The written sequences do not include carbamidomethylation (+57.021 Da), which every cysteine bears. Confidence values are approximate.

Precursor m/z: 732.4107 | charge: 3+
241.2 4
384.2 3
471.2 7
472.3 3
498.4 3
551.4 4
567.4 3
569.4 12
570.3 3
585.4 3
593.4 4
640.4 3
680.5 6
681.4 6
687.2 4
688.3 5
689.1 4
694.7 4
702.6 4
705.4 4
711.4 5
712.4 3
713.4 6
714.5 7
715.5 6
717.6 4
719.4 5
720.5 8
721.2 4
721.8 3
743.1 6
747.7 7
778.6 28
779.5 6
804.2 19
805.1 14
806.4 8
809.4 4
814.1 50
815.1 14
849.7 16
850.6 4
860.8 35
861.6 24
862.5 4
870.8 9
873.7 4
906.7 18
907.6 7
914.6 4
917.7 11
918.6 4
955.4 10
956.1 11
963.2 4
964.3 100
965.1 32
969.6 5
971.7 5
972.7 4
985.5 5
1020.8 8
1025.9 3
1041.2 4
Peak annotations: {"971.7": "y9", "743.1": "y14^2", "778.6": "y15^2 +A", "814.1": "y16^2 +A", "849.7": "y17^2 +A", "906.7": "y18^2 +N", "964.3": "y19^2 +D", "1020.8": "y20^2 +L", "384.2": "b3 +(+42.01)-LLD", "498.4": "b4 +N", "569.4": "b5 +A", "640.4": "b6 +A", "711.4": "b7 +A", "551.4": "b5-H2O", "241.2": "a2", "955.4": "y19-H2O^2 or y19-NH3^2", "570.3": "b5+i", "972.7": "y9+i"}
Candidate: (+42.01)-LLDNAAADLTAISGQKPLITK, probability 0.85
Molecular formula: C97H167N25O32
Precursor mass error: -4.8 ppm
Share of listed intensity explained: 45%
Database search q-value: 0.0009
Measured neutral mass: 2194.210 Da

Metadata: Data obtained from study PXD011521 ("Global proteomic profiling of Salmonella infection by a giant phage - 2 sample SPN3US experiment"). Proteins were cut into peptides with trypsin. Tandem mass spectra were obtained on LTQ Orbitrap Velos. Fragment tolerance: 0.5 m/z.